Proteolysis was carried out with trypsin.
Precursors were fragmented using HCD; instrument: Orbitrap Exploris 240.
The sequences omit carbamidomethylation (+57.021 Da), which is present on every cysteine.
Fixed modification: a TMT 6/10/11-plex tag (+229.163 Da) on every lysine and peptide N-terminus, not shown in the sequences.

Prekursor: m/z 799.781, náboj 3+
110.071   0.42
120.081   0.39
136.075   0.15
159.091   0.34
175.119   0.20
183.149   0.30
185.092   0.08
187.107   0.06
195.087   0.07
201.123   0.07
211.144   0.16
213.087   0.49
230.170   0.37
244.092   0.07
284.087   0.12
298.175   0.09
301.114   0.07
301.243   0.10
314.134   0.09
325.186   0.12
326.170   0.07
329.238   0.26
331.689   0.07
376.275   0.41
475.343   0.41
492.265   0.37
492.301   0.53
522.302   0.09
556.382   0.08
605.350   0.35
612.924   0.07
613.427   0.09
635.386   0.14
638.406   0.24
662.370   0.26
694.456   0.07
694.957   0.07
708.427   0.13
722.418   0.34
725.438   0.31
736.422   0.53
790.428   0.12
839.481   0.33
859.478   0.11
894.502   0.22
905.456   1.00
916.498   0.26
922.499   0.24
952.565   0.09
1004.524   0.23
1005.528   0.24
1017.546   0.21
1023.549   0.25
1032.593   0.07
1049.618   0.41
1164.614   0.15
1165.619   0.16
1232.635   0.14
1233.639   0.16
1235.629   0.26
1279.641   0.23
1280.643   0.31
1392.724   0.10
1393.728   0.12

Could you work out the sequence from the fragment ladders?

The precursor appears at m/z 799.781 with charge 3+; its neutral mass is 2396.321 Da.

Reading the y ions from the C-terminus, with water plus a proton (19.018) as the start:
y1 376.275: +357.257 = K(+229.16)
y2 475.343: +99.068 = V
y3 638.406: +163.063 = Y
y4 725.438: +87.032 = S
y5 839.481: +114.043 = N
y6 952.565: +113.084 = L/I
y7 1049.618: +97.053 = P
Between the last y ion and the whole peptide (MH+): 1347.71 = unidentified residues

b ladder (N-terminus first), start = proton (1.007):
b1 329.238: +328.231 = V with the terminal +229.16
b2 492.301: +163.063 = Y
b4 736.422: +244.121 = a mass that would fit F + P, or L/I + M
b5 922.499: +186.077 = W
b6 1023.549: +101.050 = T
b8 1235.629: +212.080 = a mass that would fit D + P

The complement of y 1049.618 lies 113.09 from b 1235.629: L/I

Reading, N- to C-terminus: VY[244.121 Da]WT[212.080 Da]LPLNSYVK (unresolved stretches are given as masses). Read L as L or I.

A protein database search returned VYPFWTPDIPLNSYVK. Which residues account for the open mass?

PF weighs 244.121, for the gap of 244.121.
PD weighs 212.080, for the gap of 212.080.
The whole peptide comes to 2396.319 Da, against 2396.321 measured.

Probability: 99%
Marked peaks: Imm-F at 120.081; Imm-Y at 136.075; Imm-W at 159.091; whole tag at 230.170; a1 at 301.243; int. TPD at 314.134; int. PLN at 325.186; int. PDI at 326.170; b1 at 329.238; y1 at 376.275; y2 at 475.343; b2 at 492.301; y3 at 638.406; a4 at 708.427; y4 at 725.438; b4 at 736.422; y5 at 839.481; a5 at 894.502; b5 at 922.499; y6 at 952.565; b6 at 1023.549; y7-NH3 at 1032.593; y7 at 1049.618; b8 at 1235.629
Likely interfering peptide: FDLGQDVIDFTGHSLALYR (3+, m/z 799.42): y1 at 175.119; b2 at 492.265; y4 at 522.302; b3 at 605.350; y5 at 635.386; b4 at 662.370; y6 at 722.418; b5 at 790.428; y7 at 859.478; b6 at 905.456; y8 at 916.498; b7 at 1004.524; y9 at 1017.546; y10 at 1164.614; b9 at 1232.635; y11 at 1279.641; y12 at 1392.724